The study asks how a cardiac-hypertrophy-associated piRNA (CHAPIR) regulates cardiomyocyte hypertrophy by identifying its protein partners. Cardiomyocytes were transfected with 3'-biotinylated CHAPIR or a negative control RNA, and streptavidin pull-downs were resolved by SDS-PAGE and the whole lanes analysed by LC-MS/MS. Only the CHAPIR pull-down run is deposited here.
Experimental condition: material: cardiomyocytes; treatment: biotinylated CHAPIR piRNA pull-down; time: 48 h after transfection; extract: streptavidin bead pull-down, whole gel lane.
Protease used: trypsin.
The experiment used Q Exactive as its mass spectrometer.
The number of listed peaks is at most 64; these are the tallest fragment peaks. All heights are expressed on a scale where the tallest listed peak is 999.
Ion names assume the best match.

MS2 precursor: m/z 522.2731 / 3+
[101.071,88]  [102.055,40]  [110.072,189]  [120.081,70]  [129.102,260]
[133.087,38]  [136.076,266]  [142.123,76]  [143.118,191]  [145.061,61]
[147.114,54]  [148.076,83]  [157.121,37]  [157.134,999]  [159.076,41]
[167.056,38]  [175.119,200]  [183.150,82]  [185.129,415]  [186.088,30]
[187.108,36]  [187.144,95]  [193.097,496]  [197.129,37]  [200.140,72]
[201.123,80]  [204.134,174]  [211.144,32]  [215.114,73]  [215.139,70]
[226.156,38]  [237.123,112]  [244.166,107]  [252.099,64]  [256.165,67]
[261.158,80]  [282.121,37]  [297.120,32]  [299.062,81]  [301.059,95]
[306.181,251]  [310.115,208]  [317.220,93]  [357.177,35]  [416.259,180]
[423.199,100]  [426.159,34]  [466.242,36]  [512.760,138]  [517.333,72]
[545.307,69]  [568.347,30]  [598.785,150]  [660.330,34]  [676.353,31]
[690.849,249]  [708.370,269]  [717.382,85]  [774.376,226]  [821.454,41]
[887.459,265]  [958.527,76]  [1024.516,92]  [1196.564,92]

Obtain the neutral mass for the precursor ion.
From (m/z − 1.00728) × 3 we get 1563.797 Da.

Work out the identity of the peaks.
y1+: 175.119
y3+: 416.259
y5+: 660.330
y6+: 774.376
y7+: 887.459
y8+: 1024.516
y8++: 512.760
y9+: 1196.564
y9++: 598.785
y11++: 690.849
b2+: 185.129
b3+: 256.165
a2+: 157.134
int D[+57.0215]H-CO: 282.121
int D[+57.0215]H: 310.115
int AID[+57.0215]: 357.177
int ID[+57.0215]H: 423.199
imm Q: 101.071
imm E: 102.055
imm H: 110.072

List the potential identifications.
ALAID[+57.0215]HLNEDQLR
Confidence: 0.90